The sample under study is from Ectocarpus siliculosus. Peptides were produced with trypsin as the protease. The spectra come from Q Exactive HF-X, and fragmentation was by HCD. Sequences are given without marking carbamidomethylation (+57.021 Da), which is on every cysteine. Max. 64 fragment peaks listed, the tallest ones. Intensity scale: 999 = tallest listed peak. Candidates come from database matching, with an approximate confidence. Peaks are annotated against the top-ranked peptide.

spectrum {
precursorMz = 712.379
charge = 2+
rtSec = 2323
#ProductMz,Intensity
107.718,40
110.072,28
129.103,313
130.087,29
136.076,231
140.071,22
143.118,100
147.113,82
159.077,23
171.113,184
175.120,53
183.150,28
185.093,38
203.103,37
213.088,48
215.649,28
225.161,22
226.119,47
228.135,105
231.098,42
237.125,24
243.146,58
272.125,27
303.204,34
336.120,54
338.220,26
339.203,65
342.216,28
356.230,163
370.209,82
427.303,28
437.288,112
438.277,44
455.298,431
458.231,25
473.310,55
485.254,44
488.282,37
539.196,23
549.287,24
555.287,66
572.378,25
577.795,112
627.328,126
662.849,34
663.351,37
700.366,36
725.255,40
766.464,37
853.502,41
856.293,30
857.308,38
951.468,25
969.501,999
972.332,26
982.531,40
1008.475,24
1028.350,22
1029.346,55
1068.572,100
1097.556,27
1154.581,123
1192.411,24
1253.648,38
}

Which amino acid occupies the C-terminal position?
The residue is lysine (K).

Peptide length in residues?
15 residues in total.

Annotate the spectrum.
y(1) at 147.113 | y(3) at 303.204 | y(5) at 473.310 | y(6) at 572.378 | y(8) at 766.464 | y(9) at 853.502 | y(10) at 982.531 | y(11) at 1097.556 | y(11)^2 at 549.287 | y(12) at 1154.581 | y(12)^2 at 577.795 | y(13) at 1253.648 | y(13)^2 at 627.328 | y(14)^2 at 662.849 | b(2) at 171.113 | b(10) at 951.468 | b(11) at 1008.475 | y(1)-H2O at 129.103 | y(1)-NH3 at 130.087 | a(2) at 143.118 | internal AVG at 228.135 | internal VGD at 272.125 | imm. H at 110.072 | y(14)^2 13C at 663.351

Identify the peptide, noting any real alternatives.
  VAVGDESGHVGLGVK - 0.99

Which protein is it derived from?
Small ribosomal subunit protein uS5 (Esi_0345_0012, D7FYI4), residues 125 to 139.